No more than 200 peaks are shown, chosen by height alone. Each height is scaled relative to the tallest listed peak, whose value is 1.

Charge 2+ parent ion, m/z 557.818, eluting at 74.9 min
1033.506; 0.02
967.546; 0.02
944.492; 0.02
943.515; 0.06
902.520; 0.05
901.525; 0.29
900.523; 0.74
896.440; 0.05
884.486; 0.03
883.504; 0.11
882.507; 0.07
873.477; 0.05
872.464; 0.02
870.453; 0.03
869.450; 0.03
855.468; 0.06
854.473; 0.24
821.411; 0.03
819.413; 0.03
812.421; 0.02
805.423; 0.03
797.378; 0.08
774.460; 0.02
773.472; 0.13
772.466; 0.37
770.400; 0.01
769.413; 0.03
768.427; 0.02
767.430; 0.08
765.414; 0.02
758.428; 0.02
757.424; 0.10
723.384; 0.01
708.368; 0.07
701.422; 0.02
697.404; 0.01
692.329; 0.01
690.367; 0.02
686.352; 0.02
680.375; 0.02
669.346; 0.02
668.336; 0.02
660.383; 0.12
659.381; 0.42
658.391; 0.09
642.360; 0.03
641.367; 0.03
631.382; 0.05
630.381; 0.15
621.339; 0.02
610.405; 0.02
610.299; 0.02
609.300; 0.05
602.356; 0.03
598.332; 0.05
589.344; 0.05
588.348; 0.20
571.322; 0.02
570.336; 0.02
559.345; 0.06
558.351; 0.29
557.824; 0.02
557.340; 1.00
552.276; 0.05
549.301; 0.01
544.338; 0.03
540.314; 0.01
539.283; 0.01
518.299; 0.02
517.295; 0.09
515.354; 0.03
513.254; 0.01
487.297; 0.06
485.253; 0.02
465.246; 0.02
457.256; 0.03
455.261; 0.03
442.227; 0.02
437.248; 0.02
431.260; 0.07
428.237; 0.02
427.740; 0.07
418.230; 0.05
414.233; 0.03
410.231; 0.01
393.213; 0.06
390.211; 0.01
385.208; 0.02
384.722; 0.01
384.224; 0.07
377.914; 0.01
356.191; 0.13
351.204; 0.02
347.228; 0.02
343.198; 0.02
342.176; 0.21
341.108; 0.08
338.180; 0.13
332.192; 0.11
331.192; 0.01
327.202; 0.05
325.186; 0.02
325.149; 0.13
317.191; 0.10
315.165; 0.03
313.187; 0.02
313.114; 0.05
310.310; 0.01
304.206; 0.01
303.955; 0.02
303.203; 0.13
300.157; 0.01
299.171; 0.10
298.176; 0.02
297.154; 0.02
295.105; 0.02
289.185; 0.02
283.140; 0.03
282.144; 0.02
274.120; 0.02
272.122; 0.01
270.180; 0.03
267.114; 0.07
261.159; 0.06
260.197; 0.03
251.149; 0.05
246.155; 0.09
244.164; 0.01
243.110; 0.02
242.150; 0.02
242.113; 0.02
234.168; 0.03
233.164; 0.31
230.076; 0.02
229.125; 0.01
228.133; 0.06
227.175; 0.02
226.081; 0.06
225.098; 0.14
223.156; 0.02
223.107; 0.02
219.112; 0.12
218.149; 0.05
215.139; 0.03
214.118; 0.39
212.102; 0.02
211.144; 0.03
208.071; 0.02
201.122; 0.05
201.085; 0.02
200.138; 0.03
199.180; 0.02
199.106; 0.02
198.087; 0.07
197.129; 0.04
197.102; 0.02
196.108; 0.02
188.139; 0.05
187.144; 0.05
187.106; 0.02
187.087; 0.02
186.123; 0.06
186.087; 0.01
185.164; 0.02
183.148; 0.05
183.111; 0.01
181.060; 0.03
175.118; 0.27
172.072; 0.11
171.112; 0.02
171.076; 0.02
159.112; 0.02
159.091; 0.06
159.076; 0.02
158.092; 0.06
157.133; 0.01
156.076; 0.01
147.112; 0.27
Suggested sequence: FLSHLVDGVK - 99%
Modifications: none | Molecular formula: C52H83N13O14 | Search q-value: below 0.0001 | From protein: Exportin-7 (XPO7, Q9UIA9) | Residues: 303-312 | Measured neutral mass: 1113.621 Da | Order not fixed by the main ion series: none
Explained peaks: 147.112 [y1+], 303.203 [y3+], 418.230 [y4+], 517.295 [y5+], 630.381 [y6+], 767.430 [y7+], 384.224 [y7++], 854.473 [y8+], 427.740 [y8++], 967.546 [y9+], 261.159 [b2+], 485.253 [b4+], 598.332 [b5+], 697.404 [b6+], 812.421 [b7+], 869.450 [b8+], 233.164 [a2+], 457.256 [a4+], 570.336 [a5+], 549.301 [precursor-NH3++], 234.168 [a2+ iso1], 304.206 [y3+ iso1], 518.299 [y5+ iso1], 631.382 [y6+ iso1], 768.427 [y7+ iso1], 870.453 [b8+ iso1]

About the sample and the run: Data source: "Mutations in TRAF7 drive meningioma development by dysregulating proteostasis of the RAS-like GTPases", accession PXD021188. Organism(s): Homo sapiens. Sample details: material: primary meningeal cells; extract: tryptic digest, total proteome. Peptides were generated by digestion with trypsin. Instrument | Q Exactive HF.